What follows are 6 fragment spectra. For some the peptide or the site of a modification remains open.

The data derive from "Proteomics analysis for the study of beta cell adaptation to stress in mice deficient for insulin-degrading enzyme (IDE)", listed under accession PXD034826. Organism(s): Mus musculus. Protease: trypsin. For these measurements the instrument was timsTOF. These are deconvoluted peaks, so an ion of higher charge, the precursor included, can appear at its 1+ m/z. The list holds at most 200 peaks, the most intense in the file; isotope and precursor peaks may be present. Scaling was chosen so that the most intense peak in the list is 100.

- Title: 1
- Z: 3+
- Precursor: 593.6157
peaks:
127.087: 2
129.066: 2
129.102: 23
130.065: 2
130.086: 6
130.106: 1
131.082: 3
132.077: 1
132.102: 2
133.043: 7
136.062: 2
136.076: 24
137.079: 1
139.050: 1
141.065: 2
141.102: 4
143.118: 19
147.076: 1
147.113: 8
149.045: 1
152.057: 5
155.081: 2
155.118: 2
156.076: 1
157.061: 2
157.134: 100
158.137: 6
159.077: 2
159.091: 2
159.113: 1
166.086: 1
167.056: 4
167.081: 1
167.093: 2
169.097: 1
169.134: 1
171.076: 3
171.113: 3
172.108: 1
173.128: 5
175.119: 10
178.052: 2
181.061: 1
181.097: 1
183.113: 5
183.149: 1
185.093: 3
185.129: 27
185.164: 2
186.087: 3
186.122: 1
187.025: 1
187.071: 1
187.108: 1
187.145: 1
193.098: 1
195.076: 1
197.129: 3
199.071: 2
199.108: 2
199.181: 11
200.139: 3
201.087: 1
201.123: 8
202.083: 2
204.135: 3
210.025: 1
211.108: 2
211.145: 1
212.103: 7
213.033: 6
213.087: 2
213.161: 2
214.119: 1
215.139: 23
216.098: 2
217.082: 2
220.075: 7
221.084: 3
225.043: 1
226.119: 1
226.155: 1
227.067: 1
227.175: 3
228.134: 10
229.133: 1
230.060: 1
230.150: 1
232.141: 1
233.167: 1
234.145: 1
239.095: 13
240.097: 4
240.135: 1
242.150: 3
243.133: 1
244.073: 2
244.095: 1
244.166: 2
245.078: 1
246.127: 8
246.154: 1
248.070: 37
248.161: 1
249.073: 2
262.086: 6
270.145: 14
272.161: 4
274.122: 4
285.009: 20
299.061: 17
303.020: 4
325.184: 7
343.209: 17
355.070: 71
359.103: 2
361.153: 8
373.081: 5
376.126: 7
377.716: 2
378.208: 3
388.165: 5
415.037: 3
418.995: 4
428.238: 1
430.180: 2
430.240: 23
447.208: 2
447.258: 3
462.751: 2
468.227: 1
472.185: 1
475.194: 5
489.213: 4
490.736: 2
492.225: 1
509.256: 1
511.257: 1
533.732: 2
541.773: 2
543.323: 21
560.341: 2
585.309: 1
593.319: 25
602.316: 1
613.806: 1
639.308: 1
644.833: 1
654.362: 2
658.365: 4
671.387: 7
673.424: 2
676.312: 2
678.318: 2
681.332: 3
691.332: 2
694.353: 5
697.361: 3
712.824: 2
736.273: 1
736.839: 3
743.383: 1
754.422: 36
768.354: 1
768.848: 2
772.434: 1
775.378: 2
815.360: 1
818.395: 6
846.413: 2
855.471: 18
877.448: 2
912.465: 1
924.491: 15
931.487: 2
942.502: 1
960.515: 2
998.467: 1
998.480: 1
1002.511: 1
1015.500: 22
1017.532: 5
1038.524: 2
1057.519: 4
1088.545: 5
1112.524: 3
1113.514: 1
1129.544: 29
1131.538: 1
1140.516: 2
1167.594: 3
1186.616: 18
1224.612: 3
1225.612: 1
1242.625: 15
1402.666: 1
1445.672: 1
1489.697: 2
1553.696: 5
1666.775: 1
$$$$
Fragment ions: 175.119 -> y1, 246.154 -> y2, 343.209 -> y3, 172.108 -> y3++, 430.240 -> y4, 543.323 -> y5, 671.387 -> y6, 772.434 -> y7, 129.066 -> b1, 242.150 -> b2, 489.213 -> b4, 654.362 -> y6-NH3, 754.422 -> y7-H2O, 377.716 -> y7-H2O++, 378.208 -> y7-NH3++, 133.043 -> Imm-C(cam)
Assignment: (+57.02)-AISC(+57.02)LNC(+57.02)MTQLSPAR
Posterior probability: 0.35

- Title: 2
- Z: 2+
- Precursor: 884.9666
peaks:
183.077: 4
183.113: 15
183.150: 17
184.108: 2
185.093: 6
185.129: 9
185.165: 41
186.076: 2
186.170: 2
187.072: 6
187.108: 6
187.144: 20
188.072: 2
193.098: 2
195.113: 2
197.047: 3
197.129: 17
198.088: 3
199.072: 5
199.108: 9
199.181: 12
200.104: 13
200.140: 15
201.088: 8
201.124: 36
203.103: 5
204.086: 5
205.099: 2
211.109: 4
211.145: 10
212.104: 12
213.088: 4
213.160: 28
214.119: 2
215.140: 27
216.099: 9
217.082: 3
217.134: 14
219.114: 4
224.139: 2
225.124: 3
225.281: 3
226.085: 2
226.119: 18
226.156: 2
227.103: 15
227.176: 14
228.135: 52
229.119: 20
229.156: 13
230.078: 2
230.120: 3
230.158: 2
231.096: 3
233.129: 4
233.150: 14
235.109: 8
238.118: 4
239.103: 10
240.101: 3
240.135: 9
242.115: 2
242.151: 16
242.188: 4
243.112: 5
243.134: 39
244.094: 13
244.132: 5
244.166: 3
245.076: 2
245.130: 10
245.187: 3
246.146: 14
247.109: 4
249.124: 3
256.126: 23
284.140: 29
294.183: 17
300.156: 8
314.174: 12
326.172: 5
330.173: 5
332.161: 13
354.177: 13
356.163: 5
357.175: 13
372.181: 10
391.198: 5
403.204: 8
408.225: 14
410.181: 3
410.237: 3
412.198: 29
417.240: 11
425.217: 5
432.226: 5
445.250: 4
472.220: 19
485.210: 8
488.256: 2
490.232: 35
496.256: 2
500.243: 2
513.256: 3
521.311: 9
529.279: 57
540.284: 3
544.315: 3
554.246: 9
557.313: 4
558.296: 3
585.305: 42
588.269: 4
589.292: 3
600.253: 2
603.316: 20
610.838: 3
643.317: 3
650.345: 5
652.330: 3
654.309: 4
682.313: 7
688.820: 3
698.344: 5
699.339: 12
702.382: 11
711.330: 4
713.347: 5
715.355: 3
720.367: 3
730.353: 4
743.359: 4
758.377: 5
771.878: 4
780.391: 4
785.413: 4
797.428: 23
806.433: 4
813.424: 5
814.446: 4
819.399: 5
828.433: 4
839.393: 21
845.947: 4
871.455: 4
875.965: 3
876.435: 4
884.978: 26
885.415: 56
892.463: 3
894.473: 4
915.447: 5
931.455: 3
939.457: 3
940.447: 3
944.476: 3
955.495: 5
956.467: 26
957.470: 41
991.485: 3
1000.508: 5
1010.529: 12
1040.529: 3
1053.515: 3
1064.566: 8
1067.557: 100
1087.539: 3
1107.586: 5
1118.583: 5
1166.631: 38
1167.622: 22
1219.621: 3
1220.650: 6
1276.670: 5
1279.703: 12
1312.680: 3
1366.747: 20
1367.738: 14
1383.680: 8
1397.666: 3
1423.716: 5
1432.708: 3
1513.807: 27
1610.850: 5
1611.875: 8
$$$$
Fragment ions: 294.183 -> y2, 408.225 -> y3, 521.311 -> y4, 650.345 -> y5, 797.428 -> y6, 1010.529 -> y8, 1067.557 -> y9, 1166.631 -> y10, 1279.703 -> y11, 1366.747 -> y12, 1513.807 -> y13, 1610.850 -> y14, 256.126 -> b2, 403.204 -> b3, 490.232 -> b4, 603.316 -> b5, 702.382 -> b6, 391.198 -> y3-NH3, 780.391 -> y6-NH3, 238.118 -> b2-H2O, 472.220 -> b4-H2O, 585.305 -> b5-H2O, 955.495 -> b9-NH3, 228.135 -> a2, 875.965 -> precursor-H2O++, 332.161 -> PFS internal, 445.250 -> PFSL internal, 544.315 -> PFSLV internal
Assignment: (+57.02)-TPFSLVGNVFELNFK
Posterior probability: 0.70

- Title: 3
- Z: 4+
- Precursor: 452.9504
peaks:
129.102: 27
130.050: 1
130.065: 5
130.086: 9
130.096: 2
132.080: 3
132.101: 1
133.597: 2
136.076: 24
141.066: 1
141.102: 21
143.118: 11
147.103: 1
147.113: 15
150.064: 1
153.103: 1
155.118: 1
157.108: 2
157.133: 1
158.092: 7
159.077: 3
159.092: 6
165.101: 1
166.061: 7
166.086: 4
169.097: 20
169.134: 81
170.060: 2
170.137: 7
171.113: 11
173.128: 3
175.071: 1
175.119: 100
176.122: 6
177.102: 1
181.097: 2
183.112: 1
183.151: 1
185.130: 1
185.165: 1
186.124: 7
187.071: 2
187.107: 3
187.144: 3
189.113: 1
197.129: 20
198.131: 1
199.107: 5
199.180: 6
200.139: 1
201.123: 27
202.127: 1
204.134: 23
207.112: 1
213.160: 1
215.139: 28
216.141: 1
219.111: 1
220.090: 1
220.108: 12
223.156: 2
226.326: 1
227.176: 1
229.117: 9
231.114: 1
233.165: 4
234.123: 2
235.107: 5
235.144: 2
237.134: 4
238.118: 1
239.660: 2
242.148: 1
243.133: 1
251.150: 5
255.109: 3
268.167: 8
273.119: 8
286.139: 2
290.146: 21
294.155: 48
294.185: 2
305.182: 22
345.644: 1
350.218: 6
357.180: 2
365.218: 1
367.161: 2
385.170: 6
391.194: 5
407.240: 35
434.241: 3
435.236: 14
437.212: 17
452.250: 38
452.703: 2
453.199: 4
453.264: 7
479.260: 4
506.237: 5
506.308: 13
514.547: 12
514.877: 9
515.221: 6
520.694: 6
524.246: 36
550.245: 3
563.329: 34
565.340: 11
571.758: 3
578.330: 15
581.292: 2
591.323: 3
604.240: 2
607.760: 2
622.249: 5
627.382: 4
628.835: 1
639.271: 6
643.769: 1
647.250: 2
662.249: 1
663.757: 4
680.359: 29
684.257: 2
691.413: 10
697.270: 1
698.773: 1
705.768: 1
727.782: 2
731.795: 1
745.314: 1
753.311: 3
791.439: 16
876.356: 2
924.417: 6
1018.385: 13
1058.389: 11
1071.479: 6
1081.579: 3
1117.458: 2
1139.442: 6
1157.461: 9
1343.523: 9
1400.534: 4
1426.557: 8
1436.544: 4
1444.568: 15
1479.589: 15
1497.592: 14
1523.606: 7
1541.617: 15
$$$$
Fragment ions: no assignments
Assignment: none found

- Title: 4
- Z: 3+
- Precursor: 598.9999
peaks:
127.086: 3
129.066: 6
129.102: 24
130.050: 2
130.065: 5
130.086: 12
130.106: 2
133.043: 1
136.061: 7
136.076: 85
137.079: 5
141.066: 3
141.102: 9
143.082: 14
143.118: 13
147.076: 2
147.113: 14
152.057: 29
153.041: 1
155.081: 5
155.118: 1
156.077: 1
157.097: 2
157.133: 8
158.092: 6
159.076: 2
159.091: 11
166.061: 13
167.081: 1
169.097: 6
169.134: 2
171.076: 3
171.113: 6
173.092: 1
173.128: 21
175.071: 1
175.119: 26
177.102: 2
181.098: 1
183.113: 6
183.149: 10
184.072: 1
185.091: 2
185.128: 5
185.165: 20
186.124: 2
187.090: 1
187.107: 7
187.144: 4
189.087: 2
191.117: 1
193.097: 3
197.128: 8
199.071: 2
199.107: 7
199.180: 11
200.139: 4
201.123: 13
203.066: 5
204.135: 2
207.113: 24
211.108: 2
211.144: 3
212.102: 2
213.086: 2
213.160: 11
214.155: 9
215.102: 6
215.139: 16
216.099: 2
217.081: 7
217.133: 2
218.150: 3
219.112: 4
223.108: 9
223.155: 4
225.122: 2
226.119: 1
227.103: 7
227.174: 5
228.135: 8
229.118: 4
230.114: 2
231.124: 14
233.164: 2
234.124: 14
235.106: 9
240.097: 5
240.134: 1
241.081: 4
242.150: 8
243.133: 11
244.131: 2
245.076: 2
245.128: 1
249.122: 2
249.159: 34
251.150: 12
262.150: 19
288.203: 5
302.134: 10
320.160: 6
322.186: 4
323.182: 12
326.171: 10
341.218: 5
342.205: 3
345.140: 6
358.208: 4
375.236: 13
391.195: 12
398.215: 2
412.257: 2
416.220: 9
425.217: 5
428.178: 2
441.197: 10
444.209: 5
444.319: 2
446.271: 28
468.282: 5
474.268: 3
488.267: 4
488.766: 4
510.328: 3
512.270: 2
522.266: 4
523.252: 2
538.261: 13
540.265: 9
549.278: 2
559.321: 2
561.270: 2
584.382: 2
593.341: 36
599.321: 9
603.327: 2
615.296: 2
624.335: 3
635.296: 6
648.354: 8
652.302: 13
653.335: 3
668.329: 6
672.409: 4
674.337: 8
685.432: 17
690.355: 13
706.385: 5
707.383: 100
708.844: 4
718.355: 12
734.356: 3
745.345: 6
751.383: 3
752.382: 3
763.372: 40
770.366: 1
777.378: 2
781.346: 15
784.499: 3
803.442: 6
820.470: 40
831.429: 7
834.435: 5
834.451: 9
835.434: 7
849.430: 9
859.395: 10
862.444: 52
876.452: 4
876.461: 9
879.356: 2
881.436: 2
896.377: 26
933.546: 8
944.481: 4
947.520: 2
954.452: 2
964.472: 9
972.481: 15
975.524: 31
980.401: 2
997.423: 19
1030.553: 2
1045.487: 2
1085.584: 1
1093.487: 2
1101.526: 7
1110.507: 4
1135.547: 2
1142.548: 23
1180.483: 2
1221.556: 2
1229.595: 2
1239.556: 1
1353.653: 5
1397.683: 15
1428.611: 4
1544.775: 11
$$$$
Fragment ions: 175.119 -> y1, 288.203 -> y2, 375.236 -> y3, 446.271 -> y4, 593.341 -> y5, 707.383 -> y6, 820.470 -> y7, 933.546 -> y8, 323.182 -> b2, 549.278 -> b4, 763.372 -> b6, 862.444 -> b7, 975.524 -> b8, 488.267 -> b8++, 158.092 -> y1-NH3, 358.208 -> y3-NH3, 690.355 -> y6-NH3, 803.442 -> y7-NH3, 834.451 -> a7, 326.171 -> PEV internal, 341.218 -> LIN internal, 441.197 -> PEVD internal, 540.265 -> PEVDV internal, 488.766 -> b8++ M+1
Assignment: KH(+57.02)PEVDVLINFASLR
Posterior probability: 0.55
Competing matches: (+57.02)-KHPEVDVLINFASLR [0.15]
Localization is not certain.

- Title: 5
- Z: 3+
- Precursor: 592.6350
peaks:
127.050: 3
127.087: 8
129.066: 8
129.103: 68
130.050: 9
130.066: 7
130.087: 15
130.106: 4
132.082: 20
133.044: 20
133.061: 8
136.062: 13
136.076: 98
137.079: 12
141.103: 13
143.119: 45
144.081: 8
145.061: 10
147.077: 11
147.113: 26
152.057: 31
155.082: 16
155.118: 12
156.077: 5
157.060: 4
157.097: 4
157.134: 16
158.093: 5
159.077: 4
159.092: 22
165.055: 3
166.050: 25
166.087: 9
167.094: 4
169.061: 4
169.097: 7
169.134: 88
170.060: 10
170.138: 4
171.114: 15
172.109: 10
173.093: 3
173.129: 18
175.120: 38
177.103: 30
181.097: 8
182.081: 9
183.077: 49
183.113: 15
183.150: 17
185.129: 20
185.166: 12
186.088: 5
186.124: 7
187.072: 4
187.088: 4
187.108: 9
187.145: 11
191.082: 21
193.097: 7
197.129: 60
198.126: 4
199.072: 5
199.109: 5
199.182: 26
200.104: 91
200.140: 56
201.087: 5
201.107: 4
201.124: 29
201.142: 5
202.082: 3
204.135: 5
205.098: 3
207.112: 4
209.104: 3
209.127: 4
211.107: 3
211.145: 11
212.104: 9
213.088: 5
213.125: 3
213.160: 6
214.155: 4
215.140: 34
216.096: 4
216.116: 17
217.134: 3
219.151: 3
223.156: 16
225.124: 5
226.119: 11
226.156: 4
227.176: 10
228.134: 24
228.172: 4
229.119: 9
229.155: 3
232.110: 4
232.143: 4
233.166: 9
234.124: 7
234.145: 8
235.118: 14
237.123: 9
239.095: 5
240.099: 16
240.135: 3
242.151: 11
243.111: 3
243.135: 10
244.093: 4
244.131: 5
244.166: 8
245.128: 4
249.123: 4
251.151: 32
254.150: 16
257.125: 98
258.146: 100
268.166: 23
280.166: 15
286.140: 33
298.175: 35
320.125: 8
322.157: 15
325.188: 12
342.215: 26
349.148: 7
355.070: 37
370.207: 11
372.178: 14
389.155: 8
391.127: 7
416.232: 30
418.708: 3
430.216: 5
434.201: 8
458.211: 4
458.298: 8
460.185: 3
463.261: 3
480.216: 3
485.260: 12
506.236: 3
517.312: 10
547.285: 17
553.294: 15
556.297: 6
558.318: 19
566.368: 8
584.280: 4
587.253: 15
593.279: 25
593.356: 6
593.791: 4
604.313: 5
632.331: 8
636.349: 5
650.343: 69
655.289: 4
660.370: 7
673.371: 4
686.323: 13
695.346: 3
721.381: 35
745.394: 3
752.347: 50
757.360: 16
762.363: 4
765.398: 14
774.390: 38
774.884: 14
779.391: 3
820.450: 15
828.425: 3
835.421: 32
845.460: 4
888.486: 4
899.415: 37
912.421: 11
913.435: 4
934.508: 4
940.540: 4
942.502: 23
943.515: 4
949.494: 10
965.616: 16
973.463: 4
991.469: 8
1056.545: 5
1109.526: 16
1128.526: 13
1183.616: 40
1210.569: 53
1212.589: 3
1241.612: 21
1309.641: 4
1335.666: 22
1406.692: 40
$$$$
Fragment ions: 166.087 -> y1, 416.232 -> y3, 553.294 -> y4, 650.343 -> y5, 721.381 -> y6, 820.450 -> y7, 949.494 -> y8, 1109.526 -> y9, 1210.569 -> y10, 1309.641 -> y11, 1406.692 -> y12, 200.104 -> b2, 257.125 -> b3, 370.207 -> b4, 183.077 -> b2-NH3, 240.099 -> b3-NH3, 172.109 -> a2, 342.215 -> a4, 268.166 -> GLP internal, 280.166 -> PVT-H2O internal, 298.175 -> PVT internal, 372.178 -> PHH internal, 391.127 -> TC(+57.02)E internal, 458.211 -> PVTC(+57.02) internal, 460.185 -> C(+57.02)EVA internal, 485.260 -> PHHL internal, 587.253 -> PVTC(+57.02)E internal, 686.323 -> PVTC(+57.02)EV internal, 133.044 -> Imm-C(cam), 201.107 -> b2 M+1
Assignment: AQGLPVTC(+57.02)EVAPHHLF
Posterior probability: 0.99
Error: +0.4 ppm; Matched intensity: 25%; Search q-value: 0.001

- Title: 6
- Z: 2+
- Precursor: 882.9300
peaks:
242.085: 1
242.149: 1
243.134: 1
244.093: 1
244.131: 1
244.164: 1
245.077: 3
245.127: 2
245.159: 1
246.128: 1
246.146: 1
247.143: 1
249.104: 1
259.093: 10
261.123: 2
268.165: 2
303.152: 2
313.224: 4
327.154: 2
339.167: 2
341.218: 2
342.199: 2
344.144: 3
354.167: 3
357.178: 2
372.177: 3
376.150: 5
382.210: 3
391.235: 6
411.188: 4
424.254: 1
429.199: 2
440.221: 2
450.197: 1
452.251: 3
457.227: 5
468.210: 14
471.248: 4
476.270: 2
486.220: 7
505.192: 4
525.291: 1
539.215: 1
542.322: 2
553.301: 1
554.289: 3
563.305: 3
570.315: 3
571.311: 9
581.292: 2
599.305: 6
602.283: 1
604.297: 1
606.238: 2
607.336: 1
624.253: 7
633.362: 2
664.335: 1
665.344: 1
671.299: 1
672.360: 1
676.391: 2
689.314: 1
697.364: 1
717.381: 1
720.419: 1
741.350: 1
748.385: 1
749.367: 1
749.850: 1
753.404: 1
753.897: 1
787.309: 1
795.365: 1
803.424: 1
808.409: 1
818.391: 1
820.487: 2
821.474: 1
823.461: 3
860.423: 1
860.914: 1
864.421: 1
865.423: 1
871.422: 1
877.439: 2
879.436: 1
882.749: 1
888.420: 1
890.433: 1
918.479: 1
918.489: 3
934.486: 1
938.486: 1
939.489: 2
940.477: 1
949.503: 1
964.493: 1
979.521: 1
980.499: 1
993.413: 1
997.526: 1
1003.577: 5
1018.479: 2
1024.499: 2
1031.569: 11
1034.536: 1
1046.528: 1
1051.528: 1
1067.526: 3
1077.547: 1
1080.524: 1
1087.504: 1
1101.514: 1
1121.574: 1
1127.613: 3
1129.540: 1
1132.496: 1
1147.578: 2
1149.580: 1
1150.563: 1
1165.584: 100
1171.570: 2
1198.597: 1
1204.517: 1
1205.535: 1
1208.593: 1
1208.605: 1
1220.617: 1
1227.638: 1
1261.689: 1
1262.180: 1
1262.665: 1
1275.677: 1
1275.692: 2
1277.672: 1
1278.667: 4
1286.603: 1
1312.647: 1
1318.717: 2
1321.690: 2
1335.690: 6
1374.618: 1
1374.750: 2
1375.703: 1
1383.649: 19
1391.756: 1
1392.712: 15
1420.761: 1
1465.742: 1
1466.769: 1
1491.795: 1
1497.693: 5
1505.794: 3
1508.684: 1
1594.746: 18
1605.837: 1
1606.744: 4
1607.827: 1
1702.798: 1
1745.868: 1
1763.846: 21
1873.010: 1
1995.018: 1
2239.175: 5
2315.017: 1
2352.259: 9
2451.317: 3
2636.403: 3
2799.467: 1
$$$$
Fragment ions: 391.235 -> y3, 633.362 -> y5, 748.385 -> y6, 877.439 -> y7, 1024.499 -> y8, 1171.570 -> y9, 1286.603 -> y10, 1383.649 -> y11, 1497.693 -> y12, 1594.746 -> y13, 268.165 -> b2, 382.210 -> b3, 888.420 -> b7, 1132.496 -> b9, 1374.618 -> b11
Assignment: (+57.02)-IPNPDFFEDLEPFK
Posterior probability: 0.40